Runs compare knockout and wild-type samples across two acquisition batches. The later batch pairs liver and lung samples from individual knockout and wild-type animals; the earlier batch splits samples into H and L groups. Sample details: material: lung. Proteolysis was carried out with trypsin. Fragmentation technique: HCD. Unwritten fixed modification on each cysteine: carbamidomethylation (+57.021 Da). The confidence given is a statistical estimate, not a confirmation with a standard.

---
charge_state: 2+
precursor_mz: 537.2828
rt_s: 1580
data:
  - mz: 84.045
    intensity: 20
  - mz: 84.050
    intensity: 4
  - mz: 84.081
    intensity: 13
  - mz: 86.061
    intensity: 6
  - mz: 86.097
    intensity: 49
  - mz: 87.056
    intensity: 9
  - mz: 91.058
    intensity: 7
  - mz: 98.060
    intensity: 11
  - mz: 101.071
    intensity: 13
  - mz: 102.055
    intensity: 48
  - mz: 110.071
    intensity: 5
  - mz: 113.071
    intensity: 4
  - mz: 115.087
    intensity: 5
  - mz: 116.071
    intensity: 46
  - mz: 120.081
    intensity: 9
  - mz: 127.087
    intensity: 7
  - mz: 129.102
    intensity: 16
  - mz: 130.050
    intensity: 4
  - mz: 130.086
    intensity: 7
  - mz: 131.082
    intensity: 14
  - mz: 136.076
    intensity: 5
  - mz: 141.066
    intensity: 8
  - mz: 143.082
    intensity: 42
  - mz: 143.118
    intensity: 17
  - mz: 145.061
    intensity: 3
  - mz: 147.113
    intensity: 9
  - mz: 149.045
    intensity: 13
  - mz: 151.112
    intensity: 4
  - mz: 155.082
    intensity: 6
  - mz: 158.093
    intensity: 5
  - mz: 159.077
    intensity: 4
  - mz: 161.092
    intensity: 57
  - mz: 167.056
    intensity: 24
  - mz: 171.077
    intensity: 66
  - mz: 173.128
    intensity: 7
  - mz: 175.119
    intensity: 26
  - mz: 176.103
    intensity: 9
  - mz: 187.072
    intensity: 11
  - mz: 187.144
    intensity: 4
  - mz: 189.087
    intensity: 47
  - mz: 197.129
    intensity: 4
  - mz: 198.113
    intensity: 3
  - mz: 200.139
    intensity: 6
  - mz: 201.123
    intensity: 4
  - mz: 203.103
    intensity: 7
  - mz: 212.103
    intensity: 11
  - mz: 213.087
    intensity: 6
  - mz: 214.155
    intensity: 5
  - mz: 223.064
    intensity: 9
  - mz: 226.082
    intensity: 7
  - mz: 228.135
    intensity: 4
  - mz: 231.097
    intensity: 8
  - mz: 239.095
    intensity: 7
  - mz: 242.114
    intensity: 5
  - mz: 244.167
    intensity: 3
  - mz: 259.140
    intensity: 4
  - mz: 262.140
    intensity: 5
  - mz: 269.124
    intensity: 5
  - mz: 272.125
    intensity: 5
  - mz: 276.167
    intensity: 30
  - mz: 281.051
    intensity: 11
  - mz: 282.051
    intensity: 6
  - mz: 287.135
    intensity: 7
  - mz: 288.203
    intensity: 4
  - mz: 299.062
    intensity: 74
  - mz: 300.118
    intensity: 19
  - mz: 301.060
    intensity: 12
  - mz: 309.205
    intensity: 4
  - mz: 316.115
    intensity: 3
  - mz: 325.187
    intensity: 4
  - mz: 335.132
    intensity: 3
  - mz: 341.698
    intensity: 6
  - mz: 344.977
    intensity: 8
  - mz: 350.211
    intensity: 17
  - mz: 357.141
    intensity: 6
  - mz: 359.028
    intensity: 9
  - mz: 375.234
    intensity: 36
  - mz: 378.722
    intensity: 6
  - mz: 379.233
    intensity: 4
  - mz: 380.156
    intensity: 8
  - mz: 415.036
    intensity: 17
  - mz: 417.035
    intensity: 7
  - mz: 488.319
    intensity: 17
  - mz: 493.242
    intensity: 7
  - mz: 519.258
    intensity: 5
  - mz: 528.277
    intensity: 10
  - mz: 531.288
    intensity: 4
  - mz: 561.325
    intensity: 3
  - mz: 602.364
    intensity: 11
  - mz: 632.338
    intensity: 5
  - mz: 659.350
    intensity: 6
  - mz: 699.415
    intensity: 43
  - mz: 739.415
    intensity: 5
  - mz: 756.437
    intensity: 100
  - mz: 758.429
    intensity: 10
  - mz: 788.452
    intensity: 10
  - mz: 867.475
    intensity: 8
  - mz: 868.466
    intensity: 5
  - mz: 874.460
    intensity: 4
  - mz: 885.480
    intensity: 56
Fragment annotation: 175.119 y1+ | 276.167 y2+ | 375.234 y3+ | 488.319 y4+ | 602.364 y5+ | 699.415 y6+ | 350.211 y6++ | 756.437 y7+ | 378.722 y7++ | 885.480 y8+ | 189.087 b2+ | 158.093 y1-NH3+ | 259.140 y2-NH3+ | 341.698 y6-NH3++ | 739.415 y7-NH3+ | 867.475 y8-H2O+ | 171.077 b2-H2O+ | 300.118 b3-H2O+ | 357.141 b4-H2O+ | 161.092 a2+ | 528.277 precursor-H2O++ | 127.087 int GP-CO | 155.082 int GP | 159.077 int EG-CO | 173.128 int VT-CO | 187.072 int EG | 200.139 int NL-CO | 201.123 int VT | 203.103 int TE-CO | 212.103 int PN | 213.087 int TE-H2O | 228.135 int NL | 231.097 int TE | 269.124 int GPN | 325.187 int PNL | 84.045 immonium E-H2O | 86.097 immonium L/I | 87.056 immonium N | 102.055 immonium E
Candidate: STEGPNLVTR - confident, 99%
Mods: none | Theoretical neutral mass: 1072.5513 Da | Matched intensity: 57% | Backbone bonds with an ion: 8 of 9 | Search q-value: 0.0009 | Observed mass: 1072.551 Da | Order not fixed by the main ion series: S1-T2